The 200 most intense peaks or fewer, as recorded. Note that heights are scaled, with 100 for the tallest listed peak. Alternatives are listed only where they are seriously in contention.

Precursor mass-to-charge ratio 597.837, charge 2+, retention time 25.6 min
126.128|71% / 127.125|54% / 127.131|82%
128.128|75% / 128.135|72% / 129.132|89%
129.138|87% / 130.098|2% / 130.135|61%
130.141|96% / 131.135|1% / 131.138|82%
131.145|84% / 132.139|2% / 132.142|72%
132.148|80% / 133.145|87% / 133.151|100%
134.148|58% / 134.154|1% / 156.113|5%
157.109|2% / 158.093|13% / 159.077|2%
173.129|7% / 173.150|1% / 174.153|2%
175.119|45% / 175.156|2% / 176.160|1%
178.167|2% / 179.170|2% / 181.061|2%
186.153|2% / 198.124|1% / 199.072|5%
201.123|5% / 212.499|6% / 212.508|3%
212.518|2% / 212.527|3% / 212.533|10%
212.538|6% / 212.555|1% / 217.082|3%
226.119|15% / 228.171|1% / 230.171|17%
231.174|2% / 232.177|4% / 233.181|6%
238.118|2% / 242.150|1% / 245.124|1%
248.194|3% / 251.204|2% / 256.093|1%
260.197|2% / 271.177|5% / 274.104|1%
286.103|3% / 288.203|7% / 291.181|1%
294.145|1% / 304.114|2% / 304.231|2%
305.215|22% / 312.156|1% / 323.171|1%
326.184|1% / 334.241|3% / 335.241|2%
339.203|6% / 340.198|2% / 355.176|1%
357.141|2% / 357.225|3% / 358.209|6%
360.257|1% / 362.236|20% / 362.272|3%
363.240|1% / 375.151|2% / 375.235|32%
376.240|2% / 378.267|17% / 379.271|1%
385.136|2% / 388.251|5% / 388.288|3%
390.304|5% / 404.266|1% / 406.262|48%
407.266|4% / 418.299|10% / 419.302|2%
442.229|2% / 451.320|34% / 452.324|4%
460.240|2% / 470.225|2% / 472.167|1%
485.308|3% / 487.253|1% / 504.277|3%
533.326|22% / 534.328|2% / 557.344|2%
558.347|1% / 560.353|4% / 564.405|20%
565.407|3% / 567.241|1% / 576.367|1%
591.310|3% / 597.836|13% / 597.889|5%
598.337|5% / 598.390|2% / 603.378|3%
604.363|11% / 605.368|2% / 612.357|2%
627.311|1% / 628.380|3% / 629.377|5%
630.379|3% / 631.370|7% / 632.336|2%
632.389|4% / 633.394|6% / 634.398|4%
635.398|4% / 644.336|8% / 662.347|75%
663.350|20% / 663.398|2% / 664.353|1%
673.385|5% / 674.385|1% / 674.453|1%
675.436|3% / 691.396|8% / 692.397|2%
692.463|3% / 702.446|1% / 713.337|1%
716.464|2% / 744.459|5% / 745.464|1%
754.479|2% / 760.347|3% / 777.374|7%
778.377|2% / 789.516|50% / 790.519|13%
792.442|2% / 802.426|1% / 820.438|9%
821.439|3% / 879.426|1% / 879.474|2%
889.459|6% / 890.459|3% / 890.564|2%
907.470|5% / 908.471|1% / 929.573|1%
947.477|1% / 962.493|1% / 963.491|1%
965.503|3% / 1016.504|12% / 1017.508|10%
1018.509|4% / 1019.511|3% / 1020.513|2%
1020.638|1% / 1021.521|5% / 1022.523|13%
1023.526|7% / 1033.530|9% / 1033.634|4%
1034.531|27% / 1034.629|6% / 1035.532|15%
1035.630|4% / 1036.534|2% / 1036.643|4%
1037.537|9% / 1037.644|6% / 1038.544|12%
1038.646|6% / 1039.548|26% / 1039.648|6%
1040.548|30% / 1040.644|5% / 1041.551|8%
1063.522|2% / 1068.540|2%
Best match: [TMTpro]-LDASESLR (0.99)
Modifications: a TMTpro tag on the N-terminus
Bonds covered: 7 of 7
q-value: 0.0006
Protein: Clathrin heavy chain 1 (Cltc, P11442)
Protein positions: 1613-1620
Order not fixed by the main ion series: none
Marked peaks: reporter ion 126.128, reporter ion 127.125, reporter ion 127.131, reporter ion 128.128, reporter ion 128.135, reporter ion 129.132, reporter ion 129.138, reporter ion 130.135, reporter ion 130.141, reporter ion 131.135, reporter ion 131.138, reporter ion 131.145, reporter ion 132.139, reporter ion 132.142, reporter ion 132.148, reporter ion 133.145, reporter ion 133.151, reporter ion 134.148, reporter ion 134.154, y1-H2O 157.109, y1-NH3 158.093, y1 175.119, internal DAS-H2O 256.093, y2-NH3 271.177, internal DAS 274.104, internal SES-H2O 286.103, y2 288.203, internal SES 304.114, tag ion 305.215, y3-H2O 357.225, y3-NH3 358.209, internal ASES 375.151, y3 375.235, y3 iso1 376.240, a1 390.304, b1 418.299, b1 iso1 419.302, y4-NH3 487.253, y4 504.277, b2 533.326, b2 iso1 534.328, a3 576.367, y5 591.310, parent^2 597.836, parent^2 iso1 598.337, b3 604.363, b3 iso1 605.368, y6-H2O 644.336, y6 662.347, y6 iso1 663.350, a4 663.398, y6 iso2 664.353, b4-H2O 673.385, b4-H2O iso1 674.385, b4 691.396, b4 iso1 692.397, y7-NH3 760.347, y7 777.374, y7 iso1 778.377, a5 792.442, b5-H2O 802.426, b5 820.438, b5 iso1 821.439, a6 879.474, b6-H2O 889.459, b6-H2O iso1 890.459, b6 907.470, b6 iso1 908.471

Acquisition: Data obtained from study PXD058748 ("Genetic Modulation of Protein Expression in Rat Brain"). Origin (species): Rattus norvegicus. Peptides were produced with trypsin as the protease. Spectra were acquired by HCD fragmentation; the instrument was Orbitrap Fusion.